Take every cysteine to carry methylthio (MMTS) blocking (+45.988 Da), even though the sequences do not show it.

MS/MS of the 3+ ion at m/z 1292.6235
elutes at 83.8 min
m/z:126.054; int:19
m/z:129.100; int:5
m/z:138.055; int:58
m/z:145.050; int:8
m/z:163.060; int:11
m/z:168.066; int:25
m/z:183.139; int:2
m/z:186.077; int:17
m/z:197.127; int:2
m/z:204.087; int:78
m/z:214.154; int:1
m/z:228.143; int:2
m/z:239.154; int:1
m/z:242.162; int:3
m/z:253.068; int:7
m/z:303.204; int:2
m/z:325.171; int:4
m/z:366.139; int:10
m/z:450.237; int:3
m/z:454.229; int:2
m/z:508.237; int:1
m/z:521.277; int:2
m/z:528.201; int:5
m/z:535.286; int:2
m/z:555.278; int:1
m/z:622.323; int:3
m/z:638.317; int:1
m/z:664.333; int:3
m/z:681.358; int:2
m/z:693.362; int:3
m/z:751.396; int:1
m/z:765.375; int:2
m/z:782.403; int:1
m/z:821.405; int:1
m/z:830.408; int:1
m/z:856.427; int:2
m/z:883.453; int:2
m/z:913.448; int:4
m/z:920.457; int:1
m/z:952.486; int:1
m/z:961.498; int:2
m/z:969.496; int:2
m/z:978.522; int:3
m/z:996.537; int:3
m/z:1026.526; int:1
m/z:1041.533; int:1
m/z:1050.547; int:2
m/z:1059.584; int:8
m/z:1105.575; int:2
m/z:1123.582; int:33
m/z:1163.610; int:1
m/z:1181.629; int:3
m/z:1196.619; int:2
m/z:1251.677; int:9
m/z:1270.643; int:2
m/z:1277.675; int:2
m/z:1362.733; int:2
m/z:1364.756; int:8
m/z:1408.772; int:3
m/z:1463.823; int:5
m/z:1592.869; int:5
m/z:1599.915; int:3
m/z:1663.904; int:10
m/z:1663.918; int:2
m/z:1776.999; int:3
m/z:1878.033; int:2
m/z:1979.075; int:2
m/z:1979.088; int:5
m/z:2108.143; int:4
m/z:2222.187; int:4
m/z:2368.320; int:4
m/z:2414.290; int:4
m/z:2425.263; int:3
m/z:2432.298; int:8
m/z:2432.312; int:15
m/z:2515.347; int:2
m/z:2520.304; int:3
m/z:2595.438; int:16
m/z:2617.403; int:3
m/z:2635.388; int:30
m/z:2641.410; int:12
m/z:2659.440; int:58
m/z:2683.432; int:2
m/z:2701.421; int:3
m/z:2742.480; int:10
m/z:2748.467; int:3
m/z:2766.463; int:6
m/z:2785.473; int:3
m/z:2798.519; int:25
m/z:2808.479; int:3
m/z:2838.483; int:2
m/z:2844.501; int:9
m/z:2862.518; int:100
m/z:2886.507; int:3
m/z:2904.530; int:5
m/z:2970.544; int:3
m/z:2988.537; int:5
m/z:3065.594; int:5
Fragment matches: y3 (303.204), y4 (450.237), y5 (521.277), y6 (622.323), y7 (693.362), y8 (856.427), y9 (913.448), y10 (1026.526), y11 (1123.582), y12 (1251.677), y13 (1364.756), y14 (1463.823), y15 (1592.869), y16 (1663.904), y17 (1776.999), y18 (1878.033), y19 (1979.088), y20 (2108.143), y21 (2222.187), y23 (2432.312), b7 (681.358), b8 (782.403), b9 (883.453), b10 (996.537), b12 (1196.619), b14 (1408.772), y11-64 (1059.584), y11-18 (1105.575), y16-64 (1599.915), y23-64 (2368.320), y23-18 (2414.290), b6-17 (535.286), b7-17 (664.333), b8-17 (765.375), b10-18 (978.522), b11-17 (1050.547), b13-18 (1277.675), oxonium HexNAc fragment (138.055), oxonium HexNAc-2H2O (168.066), oxonium HexNAc-H2O (186.077), oxonium HexNAc (204.087), oxonium HexHexNAc (366.139), oxonium Hex2HexNAc (528.201), Y0 (2659.440), Y1 (2862.518), Y2 (3065.594), int. PLNE (454.229), int. PLNET (555.278)
Sequences that fit:
1. GGLPLN(HexNAc2Hex5)ETTIAEVLKPLGYATAM(ox)VGK - 90%
PTMs: an N-glycan of composition HexNAc2Hex5 on N6 and oxidation on M23; Theoretical neutral mass: 3874.8531 Da; Precursor error: -1.1 ppm; Matched intensity: 68%; Cleavages seen: 20 of 25; Observed mass: 3874.849 Da; Residues whose order the peaks leave open: G1-L3, P4-L5, V24-K26

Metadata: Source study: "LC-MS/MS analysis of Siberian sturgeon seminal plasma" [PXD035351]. Sample: Acipenser baerii. Digestion: trypsin. Source instrument: Orbitrap Exploris 480.